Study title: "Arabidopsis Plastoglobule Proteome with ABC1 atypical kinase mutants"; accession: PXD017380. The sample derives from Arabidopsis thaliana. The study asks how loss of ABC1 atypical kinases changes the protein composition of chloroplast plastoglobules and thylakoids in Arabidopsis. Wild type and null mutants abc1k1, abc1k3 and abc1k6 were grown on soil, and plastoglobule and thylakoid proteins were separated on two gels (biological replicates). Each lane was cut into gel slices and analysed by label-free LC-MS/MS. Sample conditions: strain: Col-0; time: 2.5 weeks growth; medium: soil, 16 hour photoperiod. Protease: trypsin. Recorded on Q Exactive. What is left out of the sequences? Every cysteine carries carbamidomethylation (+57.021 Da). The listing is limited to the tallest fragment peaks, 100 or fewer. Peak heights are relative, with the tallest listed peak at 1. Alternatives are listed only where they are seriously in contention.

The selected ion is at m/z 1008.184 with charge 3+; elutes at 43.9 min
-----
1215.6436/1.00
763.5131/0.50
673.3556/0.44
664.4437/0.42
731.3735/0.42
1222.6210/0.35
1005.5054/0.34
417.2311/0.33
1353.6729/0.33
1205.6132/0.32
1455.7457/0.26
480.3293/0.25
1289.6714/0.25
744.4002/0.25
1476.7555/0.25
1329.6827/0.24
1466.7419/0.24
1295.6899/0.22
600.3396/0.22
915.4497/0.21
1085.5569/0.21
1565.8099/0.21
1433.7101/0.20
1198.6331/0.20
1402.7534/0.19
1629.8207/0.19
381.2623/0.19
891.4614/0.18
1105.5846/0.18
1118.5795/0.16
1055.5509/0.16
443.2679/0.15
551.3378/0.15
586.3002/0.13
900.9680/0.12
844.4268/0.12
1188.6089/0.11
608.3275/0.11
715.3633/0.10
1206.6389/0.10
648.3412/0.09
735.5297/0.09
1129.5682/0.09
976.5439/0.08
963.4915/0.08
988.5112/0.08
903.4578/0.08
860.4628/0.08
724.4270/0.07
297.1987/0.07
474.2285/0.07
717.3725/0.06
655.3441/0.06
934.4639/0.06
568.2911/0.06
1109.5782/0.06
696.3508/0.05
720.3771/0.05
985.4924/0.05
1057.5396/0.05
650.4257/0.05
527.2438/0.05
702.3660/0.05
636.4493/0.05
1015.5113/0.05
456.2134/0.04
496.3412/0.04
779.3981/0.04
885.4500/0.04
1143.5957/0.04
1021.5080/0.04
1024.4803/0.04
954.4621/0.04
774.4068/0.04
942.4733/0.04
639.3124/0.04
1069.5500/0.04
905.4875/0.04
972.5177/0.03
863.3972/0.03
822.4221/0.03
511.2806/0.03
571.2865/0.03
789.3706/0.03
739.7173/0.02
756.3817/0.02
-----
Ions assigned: y6 (673.3556), y7 (744.4002), y8 (891.4614), y9 (1005.5054), y10 (1118.5795), y11 (1215.6436), y11++ (608.3275), y12 (1329.6827), y13 (1476.7555), y17++ (900.9680), b7 (774.4068), b8 (903.4578), b11 (1222.6210), b14 (1433.7101), y6-H2O (655.3441), y11-NH3 (1198.6331), y15-NH3 (1629.8207), b4-H2O (474.2285), b5-H2O (571.2865), b8-H2O (885.4500), b9-NH3 (985.4924), b20-H2O++ (1057.5396), internal PTQE (456.2134), internal PGGIFN (586.3002)
Proposed peptides:
  QYSLPKGEVGYPGGIFNPLNFAPTQEAK | fairly high, 90%
Mods: none | Molecular formula: C140H208N34O41 | Matched intensity: 37% | Bonds covered: 12 of 27 | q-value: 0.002 | Order not fixed by the main ion series: Q1-G7, V9-Y11, P12-G14, P23-K28